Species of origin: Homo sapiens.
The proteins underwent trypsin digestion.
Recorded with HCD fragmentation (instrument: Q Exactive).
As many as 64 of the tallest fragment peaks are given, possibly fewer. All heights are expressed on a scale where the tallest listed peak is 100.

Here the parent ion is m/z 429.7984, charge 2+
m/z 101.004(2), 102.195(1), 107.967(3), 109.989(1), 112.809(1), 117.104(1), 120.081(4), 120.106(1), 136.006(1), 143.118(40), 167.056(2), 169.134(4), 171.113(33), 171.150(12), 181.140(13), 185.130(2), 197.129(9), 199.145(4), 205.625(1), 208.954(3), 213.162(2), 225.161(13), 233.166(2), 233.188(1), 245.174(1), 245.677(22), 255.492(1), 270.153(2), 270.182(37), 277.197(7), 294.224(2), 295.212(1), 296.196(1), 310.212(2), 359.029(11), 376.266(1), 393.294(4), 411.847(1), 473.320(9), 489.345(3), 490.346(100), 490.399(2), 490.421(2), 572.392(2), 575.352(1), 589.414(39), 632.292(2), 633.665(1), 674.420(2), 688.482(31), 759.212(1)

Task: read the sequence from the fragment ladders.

The precursor ion (m/z 429.7984, charge 2+) has a neutral mass of 857.582 Da.

y series | from C-terminus | start H2O + H+ (19.018):
y1 181.140: +162.122 = R(+6.02)
y2 294.224: +113.084 = L/I
y3 393.294: +99.070 = V
y4 490.346: +97.052 = P
y5 589.414: +99.068 = V
y6 688.482: +99.068 = V
Last y -> MH+ (whole peptide): 170.11 = perhaps A + V, or G + L/I (order unknown)

Series: b; read from: N-terminus; start: a proton (1.007):
b2 171.113: +170.106 = perhaps A + V, or G + L/I (order unknown)
b3 270.182: +99.069 = V

Sequence with mass gaps: <170.106>VVPVLR[+6.0201]. L is written for L/I.

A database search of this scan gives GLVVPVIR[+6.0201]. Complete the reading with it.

- GL: calculated 170.106, observed 170.106
The whole peptide comes to 857.579 Da, against 857.582 measured.

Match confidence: very high
Fragment annotation:
  490.346 y(4)+
  143.118 a(2)+
  589.414 y(5)+
  270.182 b(3)+
  171.113 b(2)+
  688.482 y(6)+
  245.677 y(4)++
  181.140 y(1)+
  171.150 VV-CO internal
  197.129 VP internal
  473.320 y(4)-NH3+
  277.197 y(2)-NH3+
  199.145 VV internal
  169.134 VP-CO internal
  393.294 y(3)+
  294.224 y(2)+
  572.392 y(5)-NH3+
  310.212 PVI internal
  213.162 LV internal
  376.266 y(3)-NH3+
  295.212 y(5)++
  296.196 VVP internal